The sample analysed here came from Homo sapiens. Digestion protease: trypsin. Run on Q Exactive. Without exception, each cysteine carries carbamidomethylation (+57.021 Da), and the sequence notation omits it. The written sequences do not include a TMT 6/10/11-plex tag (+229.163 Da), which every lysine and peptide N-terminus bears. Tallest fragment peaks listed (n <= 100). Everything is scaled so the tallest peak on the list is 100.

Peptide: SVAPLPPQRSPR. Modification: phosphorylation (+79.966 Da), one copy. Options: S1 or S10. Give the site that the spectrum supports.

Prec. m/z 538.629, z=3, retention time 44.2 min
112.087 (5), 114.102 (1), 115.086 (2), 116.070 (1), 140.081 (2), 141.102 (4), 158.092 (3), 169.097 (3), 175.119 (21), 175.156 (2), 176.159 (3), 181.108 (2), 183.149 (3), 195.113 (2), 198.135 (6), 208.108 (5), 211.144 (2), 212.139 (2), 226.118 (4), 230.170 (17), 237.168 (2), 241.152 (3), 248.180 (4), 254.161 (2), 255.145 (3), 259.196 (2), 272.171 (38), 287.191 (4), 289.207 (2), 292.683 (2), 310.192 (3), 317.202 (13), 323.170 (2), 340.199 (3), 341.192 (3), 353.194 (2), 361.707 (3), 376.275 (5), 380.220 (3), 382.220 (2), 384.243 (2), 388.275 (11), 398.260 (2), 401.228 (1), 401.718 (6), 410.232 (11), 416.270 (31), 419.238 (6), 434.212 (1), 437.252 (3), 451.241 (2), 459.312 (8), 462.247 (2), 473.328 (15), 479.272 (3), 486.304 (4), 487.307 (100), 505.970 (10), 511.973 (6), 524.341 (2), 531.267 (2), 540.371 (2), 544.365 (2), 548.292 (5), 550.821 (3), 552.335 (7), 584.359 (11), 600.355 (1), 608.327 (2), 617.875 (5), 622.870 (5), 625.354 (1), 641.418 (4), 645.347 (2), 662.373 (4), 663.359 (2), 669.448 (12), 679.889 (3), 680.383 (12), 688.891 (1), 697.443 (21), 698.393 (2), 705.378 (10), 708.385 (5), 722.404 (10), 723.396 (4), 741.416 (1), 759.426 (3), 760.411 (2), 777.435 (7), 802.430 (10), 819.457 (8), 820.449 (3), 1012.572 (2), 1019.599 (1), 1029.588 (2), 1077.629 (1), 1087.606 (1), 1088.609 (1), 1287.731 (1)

b2 at 416.270, b3 at 487.307 and b5 at 697.443 will fit S10 but will not fit S1. Answer: S10 (SVAPLPPQRS(+79.97)PR).

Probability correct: 0.99
Peaks accounted for:
112.087 imm R-NH3
141.102 AP-CO internal
158.092 y1-NH3
169.097 AP internal
175.119 y1
183.149 PL-CO internal
195.113 PP internal
211.144 PL internal
226.118 PQ internal
230.170 whole tag
254.161 y2-H2O
255.145 y2-NH3
272.171 y2
289.207 a1
317.202 b1
323.170 PPQ internal
341.192 y3-H3PO4
361.707 y6-H3PO4^2
382.220 PQR internal
388.275 a2
398.260 b2-H2O
410.232 y7-H3PO4^2
416.270 b2
459.312 a3
479.272 PPQR internal
487.307 b3
505.970 p-H3PO4^3
550.821 y10-H3PO4^2
584.359 b4
600.355 y11-H3PO4^2
622.870 b10-H3PO4^2
625.354 y5-H3PO4
669.448 a5
697.443 b5
722.404 y6-H3PO4
819.457 y7-H3PO4
1019.599 b8
1029.588 y9-H3PO4